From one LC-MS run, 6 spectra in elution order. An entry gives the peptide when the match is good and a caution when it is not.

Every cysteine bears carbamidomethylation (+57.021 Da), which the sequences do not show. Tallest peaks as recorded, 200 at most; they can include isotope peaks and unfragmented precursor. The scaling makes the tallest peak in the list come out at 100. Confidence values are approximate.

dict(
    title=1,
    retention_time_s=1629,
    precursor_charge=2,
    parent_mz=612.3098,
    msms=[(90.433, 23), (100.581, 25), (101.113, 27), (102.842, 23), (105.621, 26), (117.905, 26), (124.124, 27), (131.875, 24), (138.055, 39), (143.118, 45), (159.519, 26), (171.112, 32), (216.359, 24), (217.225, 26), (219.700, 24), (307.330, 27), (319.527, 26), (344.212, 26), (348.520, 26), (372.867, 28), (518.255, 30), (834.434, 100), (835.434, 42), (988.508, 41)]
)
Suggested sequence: no peptide assigned

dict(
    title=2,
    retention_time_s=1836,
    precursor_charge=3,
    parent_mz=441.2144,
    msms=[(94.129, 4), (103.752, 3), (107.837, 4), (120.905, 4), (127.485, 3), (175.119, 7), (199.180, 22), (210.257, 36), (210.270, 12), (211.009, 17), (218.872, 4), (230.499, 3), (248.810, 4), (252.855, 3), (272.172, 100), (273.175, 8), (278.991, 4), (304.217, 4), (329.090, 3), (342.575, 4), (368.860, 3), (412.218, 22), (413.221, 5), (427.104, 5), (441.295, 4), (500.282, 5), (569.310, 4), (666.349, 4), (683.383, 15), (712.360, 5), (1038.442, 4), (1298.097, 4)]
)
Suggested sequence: unidentified

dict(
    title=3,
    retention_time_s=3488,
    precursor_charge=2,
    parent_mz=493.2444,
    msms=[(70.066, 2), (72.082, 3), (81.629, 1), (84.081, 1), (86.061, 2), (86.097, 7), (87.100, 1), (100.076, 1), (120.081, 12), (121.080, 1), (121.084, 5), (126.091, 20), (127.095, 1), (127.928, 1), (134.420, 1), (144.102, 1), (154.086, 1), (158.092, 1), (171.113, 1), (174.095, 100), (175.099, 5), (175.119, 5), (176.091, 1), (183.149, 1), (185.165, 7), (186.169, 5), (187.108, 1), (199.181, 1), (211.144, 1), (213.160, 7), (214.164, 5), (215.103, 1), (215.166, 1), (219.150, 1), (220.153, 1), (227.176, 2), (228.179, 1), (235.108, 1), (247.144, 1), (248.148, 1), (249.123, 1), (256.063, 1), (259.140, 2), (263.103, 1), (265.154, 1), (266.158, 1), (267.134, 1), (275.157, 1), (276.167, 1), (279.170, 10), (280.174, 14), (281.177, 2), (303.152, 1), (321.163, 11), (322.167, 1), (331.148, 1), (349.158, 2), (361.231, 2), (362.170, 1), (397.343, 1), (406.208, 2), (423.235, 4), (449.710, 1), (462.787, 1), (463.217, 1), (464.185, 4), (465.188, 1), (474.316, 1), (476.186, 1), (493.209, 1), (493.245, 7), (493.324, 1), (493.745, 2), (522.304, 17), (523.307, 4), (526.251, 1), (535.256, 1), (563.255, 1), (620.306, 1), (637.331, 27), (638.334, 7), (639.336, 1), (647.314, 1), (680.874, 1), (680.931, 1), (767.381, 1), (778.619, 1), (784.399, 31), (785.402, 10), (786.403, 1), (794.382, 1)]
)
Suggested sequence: no confident match

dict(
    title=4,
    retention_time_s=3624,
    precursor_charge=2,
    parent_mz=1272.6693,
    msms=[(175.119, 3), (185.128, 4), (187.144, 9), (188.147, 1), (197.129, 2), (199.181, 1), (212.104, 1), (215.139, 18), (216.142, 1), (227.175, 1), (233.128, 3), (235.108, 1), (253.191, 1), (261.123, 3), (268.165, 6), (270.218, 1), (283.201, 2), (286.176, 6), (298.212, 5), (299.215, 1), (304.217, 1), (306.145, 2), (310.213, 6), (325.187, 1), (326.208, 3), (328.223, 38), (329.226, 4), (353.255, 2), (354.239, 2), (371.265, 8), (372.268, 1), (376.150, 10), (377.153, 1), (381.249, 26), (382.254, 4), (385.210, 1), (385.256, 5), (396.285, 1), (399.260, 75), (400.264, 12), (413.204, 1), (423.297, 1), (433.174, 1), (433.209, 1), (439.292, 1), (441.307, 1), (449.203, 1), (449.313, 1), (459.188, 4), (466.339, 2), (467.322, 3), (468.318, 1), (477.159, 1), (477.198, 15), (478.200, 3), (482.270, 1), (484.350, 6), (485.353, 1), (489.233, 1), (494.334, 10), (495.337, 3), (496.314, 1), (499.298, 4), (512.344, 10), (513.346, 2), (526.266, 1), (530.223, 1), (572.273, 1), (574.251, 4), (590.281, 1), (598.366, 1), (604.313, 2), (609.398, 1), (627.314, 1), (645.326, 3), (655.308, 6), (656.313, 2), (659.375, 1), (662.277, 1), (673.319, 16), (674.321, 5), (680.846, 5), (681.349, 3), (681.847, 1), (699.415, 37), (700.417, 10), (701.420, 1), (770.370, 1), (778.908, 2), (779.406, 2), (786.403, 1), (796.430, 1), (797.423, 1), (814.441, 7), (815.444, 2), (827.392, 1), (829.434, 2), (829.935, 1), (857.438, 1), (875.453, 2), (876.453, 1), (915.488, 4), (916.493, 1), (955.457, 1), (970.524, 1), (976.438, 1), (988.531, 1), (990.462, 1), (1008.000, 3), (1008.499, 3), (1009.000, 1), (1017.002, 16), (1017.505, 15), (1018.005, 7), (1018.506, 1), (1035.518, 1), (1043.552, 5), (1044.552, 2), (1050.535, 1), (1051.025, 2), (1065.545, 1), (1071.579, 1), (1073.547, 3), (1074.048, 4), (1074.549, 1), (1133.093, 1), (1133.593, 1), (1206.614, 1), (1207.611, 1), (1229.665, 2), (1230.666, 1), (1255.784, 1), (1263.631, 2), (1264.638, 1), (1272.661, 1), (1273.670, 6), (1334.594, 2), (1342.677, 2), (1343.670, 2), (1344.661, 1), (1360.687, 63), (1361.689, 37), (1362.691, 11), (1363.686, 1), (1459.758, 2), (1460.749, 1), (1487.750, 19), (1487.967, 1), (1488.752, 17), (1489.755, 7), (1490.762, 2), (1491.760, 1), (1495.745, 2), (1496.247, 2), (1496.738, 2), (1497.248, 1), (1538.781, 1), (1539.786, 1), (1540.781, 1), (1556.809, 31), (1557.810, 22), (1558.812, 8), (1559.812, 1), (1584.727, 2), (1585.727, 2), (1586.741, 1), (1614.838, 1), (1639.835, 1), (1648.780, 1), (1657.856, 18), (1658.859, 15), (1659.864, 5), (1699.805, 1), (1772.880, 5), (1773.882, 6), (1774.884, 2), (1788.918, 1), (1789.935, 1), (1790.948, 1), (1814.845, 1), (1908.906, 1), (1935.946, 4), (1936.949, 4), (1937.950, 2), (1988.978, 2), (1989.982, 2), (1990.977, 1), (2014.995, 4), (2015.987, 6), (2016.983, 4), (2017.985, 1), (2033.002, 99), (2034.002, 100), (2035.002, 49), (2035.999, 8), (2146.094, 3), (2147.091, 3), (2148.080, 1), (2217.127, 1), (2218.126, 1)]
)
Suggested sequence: no reliable match

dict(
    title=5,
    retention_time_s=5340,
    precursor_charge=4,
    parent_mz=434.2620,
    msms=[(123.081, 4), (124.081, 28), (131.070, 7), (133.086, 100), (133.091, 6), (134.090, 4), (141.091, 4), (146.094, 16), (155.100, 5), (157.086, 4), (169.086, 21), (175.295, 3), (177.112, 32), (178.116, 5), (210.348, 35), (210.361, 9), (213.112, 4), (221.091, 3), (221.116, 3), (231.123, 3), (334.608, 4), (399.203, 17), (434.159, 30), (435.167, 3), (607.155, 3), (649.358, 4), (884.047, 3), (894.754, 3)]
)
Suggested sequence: no confident match

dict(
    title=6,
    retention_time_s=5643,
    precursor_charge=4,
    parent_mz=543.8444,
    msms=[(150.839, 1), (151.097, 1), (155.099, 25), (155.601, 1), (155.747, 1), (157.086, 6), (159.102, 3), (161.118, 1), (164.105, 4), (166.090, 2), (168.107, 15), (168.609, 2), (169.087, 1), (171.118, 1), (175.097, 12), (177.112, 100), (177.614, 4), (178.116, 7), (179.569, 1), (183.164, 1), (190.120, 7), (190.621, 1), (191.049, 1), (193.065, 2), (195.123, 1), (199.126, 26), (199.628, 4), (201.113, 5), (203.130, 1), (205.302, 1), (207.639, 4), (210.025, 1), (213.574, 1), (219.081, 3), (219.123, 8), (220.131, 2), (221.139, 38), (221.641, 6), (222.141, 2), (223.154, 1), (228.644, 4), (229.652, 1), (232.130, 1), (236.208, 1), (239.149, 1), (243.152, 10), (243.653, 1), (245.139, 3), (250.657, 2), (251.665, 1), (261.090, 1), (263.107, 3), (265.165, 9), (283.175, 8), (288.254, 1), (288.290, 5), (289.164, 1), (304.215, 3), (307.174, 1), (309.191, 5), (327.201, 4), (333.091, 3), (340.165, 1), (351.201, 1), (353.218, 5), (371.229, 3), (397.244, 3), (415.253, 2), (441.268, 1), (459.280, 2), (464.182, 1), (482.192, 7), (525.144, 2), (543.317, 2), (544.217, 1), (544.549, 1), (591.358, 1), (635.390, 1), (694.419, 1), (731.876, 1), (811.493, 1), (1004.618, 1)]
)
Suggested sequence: unidentified

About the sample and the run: The sample analysed here came from Synechocystis sp. PCC 6803 substr. GT-I. Sample conditions: strain: PCC 6803 substrain GT-I; material: cells; medium: BG-11; setting: turbidostat photobioreactor, artificial day-night light regime, 7% CO2. Digestion enzyme: trypsin. The mass spectrometer used was Q Exactive HF, with HCD as the fragmentation method.